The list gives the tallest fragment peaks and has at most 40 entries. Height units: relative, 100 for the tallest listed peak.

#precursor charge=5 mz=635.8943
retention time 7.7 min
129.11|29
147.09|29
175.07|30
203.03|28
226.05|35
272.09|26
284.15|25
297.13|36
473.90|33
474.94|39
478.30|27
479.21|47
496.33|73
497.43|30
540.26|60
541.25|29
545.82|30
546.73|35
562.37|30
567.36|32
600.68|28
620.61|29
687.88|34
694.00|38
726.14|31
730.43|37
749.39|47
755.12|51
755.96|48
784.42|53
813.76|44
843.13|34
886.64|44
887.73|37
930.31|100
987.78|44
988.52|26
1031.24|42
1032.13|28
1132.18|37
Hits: {"QAPQAAGDSSSDSDSSSSEEEEKTPKPPAKK": "98%"}
Elemental formula: C128H207N37O57; Calculated mass: 3174.4437 Da; Precursor mass error: -2.7 ppm; Cleavages seen: 13 of 30; Protein: Nucleolar and coiled-body phosphoprotein 1 (Nolc1, E9Q5C9); Residues: 465-495; Taxon: Mus musculus; Measured neutral mass: 3174.435 Da; Stretches of unproven order: Q1-P3, Q4-A5, G7-S9, S17-K26, P27-K30
Assignments:
mz,ion
129.11,y1-H2O
147.09,y1
284.15,b6 2+
297.13,b3
478.30,b5-H2O
496.33,b5
497.43,b5 M+1
540.26,y5
562.37,y10 2+ or y15 3+
567.36,b6
620.61,y17 3+
687.88,y19 3+
694.00,b15-H2O 2+
726.14,y20 3+
755.12,y21 3+
784.42,y22 3+
843.13,y15 2+
886.64,y16 2+
930.31,y17 2+
987.78,y18 2+
1031.24,y19 2+
1132.18,y21 2+

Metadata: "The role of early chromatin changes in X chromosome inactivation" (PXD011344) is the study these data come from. Sample source (organism): Mus musculus. Experimental condition: strain: TX1072 female embryonic stem cell line or derived clone; material: embryonic stem cell nuclear extract; extract: anti-FLAG immunoprecipitation, on-bead digest. Proteins were cut into peptides with trypsin. Data were collected with HCD fragmentation on Orbitrap Fusion. Fragment tolerance: 0.5 m/z.